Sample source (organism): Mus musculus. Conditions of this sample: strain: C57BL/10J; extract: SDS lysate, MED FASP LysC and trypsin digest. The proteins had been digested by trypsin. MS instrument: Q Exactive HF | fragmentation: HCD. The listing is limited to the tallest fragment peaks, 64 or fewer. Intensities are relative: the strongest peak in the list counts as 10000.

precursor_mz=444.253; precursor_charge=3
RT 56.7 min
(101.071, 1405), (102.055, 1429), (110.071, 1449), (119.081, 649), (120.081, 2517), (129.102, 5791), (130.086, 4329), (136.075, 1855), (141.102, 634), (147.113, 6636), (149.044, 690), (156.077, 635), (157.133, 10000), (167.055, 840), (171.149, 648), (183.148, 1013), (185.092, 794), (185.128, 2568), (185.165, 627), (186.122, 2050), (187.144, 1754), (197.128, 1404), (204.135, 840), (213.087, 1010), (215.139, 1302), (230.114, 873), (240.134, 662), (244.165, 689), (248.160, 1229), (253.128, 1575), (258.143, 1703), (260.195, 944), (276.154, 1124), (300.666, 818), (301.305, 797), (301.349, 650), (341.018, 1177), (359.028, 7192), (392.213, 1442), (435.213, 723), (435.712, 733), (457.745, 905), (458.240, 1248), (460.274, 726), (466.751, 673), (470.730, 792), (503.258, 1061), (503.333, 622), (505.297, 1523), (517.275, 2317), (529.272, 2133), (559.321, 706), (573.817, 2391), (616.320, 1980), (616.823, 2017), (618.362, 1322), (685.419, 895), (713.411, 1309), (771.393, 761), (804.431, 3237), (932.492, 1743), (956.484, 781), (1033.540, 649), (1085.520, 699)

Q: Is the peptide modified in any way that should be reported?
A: Modifications to report: none.

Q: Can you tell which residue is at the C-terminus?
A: Lysine, i.e. K.

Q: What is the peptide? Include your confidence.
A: AILTQWDRTVK
Est. probability: 0.99

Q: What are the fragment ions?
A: 101.071 imm Q; 129.102 y1-H2O; 130.086 y1-NH3; 147.113 y1; 157.133 a2; 185.128 b2; 457.745 y7-H2O²⁺; 458.240 y7-NH3²⁺; 466.751 y7²⁺; 503.333 y4; 517.275 y8²⁺; 573.817 y9²⁺; 618.362 y5; 804.431 y6; 932.492 y7; 1033.540 y8

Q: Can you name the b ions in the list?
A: b2.

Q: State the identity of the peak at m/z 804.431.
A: At m/z 804.431 the ion is y6, which denotes the last 6 residues (WDRTVK), charge 1+.

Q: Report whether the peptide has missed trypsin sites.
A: 1, C-terminal to R8.